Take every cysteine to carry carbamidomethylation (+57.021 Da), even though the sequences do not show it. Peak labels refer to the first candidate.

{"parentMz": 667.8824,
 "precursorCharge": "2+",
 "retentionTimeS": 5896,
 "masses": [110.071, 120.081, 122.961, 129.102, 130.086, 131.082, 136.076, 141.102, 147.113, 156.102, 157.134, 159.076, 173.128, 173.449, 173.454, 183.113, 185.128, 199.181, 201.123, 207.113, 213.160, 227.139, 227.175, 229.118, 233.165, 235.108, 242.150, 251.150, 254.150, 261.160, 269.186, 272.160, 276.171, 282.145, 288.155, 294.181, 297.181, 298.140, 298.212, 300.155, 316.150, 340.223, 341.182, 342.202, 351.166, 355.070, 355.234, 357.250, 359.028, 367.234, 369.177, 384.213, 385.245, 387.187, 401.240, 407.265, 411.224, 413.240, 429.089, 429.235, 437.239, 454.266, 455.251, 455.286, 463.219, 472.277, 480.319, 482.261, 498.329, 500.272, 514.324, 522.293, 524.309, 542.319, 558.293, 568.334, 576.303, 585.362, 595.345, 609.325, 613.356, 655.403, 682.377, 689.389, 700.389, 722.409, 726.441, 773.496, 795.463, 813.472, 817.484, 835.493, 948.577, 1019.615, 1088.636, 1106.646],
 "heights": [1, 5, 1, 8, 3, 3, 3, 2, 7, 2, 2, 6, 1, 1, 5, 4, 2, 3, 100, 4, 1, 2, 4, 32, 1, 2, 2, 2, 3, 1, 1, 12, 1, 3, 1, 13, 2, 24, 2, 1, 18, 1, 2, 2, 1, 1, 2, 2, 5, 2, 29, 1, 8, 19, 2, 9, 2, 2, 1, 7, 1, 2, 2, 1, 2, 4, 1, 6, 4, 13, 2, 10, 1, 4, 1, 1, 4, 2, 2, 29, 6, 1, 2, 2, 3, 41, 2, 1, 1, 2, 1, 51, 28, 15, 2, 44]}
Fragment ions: imm. F at 120.081, y1-H2O at 129.102, y1-NH3 at 130.086, internal SA-CO at 131.082, y1 at 147.113, internal AL-CO at 157.134, internal SA at 159.076, internal AL at 185.128, internal LL-CO at 199.181, a2 at 201.123, internal LL at 227.175, b2 at 229.118, internal LF-CO at 233.165, internal ISA-H2O at 254.150, internal LF at 261.160, internal ISA at 272.160, y2-H2O at 276.171, a3 at 288.155, y2 at 294.181, b3-H2O at 298.140, internal ALL at 298.212, b3 at 316.150, b4-H2O at 369.177, internal ISAL at 385.245, b4 at 387.187, y3 at 407.265, internal LLSD at 429.235, internal SDLF at 463.219, a5 at 472.277, b5-H2O at 482.261, b5 at 500.272, y4 at 522.293, a6 at 585.362, b6-H2O at 595.345, y5 at 609.325, b6 at 613.356, y6 at 722.409, b7 at 726.441, b8-H2O at 795.463, b8 at 813.472, y7-H2O at 817.484, y7 at 835.493, y8 at 948.577, y9 at 1019.615, y10-H2O at 1088.636, y10 at 1106.646
Ranked matches:
* DISALLLSDLFK, probability 99%
Modified residues: none; Chemical formula: C62H103N13O19; Monoisotopic mass: 1333.7493 Da; Precursor error: +0.7 ppm; Intensity explained: 85%; Backbone bonds with an ion: 10 of 11; Source protein: Sulfate adenylyltransferase (SMUL_2405, A0AA86AN11); Position in protein: 344-355; Species: Sulfurospirillum multivorans

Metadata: Organisms in this study: Sulfurospirillum multivorans and Sulfurospirillum cavolei NBRC 109482. The sample: material: cells; extract: crude extract, short SDS gel cleanup. Proteins were digested with trypsin. For these measurements the instrument was Orbitrap Fusion and fragmentation was done by HCD.